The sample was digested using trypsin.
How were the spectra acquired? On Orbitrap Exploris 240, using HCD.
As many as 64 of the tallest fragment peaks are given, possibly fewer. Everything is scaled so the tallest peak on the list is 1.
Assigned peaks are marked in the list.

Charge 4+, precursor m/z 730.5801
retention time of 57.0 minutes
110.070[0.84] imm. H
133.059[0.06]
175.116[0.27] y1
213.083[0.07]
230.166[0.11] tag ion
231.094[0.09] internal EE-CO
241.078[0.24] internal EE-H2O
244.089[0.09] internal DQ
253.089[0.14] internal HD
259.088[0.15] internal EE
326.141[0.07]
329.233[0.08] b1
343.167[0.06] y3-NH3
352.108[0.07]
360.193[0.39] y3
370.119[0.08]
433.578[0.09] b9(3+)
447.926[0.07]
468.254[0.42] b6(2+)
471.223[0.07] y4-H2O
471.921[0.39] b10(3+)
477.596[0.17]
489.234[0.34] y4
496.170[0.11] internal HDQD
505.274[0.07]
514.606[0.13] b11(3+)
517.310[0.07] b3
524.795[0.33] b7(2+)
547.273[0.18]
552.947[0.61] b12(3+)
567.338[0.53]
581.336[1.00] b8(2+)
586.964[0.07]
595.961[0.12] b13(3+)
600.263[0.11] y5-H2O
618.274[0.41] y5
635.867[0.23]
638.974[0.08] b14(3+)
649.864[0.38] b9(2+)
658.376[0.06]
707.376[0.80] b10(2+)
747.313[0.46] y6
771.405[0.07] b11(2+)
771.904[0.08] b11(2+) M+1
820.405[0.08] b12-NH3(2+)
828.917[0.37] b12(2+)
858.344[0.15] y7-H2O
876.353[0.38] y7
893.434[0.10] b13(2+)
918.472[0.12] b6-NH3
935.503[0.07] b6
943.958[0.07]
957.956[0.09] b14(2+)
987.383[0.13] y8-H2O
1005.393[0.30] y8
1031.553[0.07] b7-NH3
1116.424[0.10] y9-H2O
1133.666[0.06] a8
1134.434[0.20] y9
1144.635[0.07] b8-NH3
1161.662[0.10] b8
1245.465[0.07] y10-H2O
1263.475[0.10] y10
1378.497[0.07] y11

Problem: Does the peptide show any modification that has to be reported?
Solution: Affirmative: a TMT 6/10/11-plex tag on the N-terminus.

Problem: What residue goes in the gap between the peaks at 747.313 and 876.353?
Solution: Gap of 129.040 observed, consistent with residue mass 129.043 for glutamate (E).

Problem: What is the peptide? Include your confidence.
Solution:
1. (tmt)-VTSFRDLIHDQDEEEEEEEGQR (secure)

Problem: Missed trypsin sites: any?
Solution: Missed cleavage count: 1; located after R5.

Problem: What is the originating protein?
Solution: NSFL1 cofactor p47 (Nsfl1c, Q9CZ44), residues 72 to 93.

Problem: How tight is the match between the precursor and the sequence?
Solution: That is an error of -15.6 ppm, since the calculated m/z is 730.5915.